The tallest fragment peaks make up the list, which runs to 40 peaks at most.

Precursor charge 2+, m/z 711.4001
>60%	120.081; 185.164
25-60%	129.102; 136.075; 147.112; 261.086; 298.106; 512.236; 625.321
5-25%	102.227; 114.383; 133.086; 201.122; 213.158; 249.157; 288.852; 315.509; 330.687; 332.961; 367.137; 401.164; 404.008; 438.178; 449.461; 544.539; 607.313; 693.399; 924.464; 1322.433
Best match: VIGDLVTVLTLC[Trioxidation]K, probability 0.35
Precursor neutral mass: 1420.786 Da
Peaks accounted for:
129.102	y1-H2O
147.112	y1
185.164	a2
201.122	int VT
213.158	b2
298.106	y2
512.236	y4
607.313	y5-H2O
625.321	y5

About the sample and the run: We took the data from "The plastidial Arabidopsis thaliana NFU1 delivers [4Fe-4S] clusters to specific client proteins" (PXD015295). Species of origin: Arabidopsis thaliana. Conditions of this sample: material: seedlings; time: 14 days; extract: anti-GFP co-immunoprecipitate. Protease used: trypsin. The mass spectrometer was Q Exactive. Note that fragments of known charge are reported as if singly charged.